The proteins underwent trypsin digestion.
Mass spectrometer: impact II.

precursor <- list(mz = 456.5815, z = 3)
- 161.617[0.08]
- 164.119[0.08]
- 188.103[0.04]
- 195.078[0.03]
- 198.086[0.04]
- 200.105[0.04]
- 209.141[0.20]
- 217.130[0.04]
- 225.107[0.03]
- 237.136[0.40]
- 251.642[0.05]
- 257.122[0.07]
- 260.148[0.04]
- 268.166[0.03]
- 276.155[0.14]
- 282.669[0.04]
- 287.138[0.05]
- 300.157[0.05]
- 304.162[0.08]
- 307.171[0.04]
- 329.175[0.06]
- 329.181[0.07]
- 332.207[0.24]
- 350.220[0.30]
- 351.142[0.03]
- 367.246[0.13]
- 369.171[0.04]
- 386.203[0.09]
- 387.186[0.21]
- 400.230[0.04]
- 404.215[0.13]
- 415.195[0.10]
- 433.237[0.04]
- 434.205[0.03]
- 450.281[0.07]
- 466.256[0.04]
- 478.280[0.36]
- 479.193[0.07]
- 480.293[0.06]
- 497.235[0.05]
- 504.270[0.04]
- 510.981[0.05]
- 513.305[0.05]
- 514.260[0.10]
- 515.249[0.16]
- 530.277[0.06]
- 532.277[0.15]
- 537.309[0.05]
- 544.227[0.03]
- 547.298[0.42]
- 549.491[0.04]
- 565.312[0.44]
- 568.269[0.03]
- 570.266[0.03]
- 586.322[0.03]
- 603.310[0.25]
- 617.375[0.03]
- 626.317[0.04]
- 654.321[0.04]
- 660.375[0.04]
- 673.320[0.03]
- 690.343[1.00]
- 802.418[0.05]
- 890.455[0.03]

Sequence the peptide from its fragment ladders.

The precursor's neutral mass is 1366.723 Da, given m/z 456.5815 and charge 3+.

Beginning at water plus a proton (19.018), read the y ions from the C-terminus:
y2 276.155: +257.137 = perhaps E + K, or R + T (order unknown)
y3 404.215: +128.060 = Q
y4 532.277: +128.062 = Q
y5 603.310: +71.033 = A
y6 690.343: +87.033 = S
y8 890.455: +200.112 = perhaps L/I + S, or T + V (order unknown)
From the final y ion to the full peptide (MH+): 477.27 = an unassigned stretch

b series, N-terminal residue first, counted from a proton (1.007):
b2 237.136: +236.129 = perhaps H + V (order unknown)
b3 350.220: +113.084 = L/I
b4 478.280: +128.060 = Q
b5 565.312: +87.032 = S

From b 565.312, y 690.343 and the neutral mass: 113.08 = L/I

What the steps support is [236.129]LQSLSAQQ[257.137]; they leave the rest open. L is written for L/I.

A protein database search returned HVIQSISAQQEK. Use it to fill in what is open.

236.129 Da is HV, whose residues add up to 236.127.
257.137 Da is EK, whose residues add up to 257.138.
Peptide mass: 1366.720 Da (calculated).

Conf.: 0.99
What each peak is: 200.105 is int. AQ, 209.141 is a2, 237.136 is b2, 276.155 is y2, 287.138 is int. SAQ, 329.181 is int. IQS, 332.207 is b3-H2O, 350.220 is b3, 386.203 is y3-H2O, 387.186 is y3-NH3, 404.215 is y3, 415.195 is int. SAQQ, 450.281 is a4, 478.280 is b4, 514.260 is y4-H2O, 515.249 is y4-NH3, 532.277 is y4, 547.298 is b5-H2O, 565.312 is b5, 603.310 is y5, 660.375 is b6-H2O, 673.320 is y6-NH3, 690.343 is y6, 890.455 is y8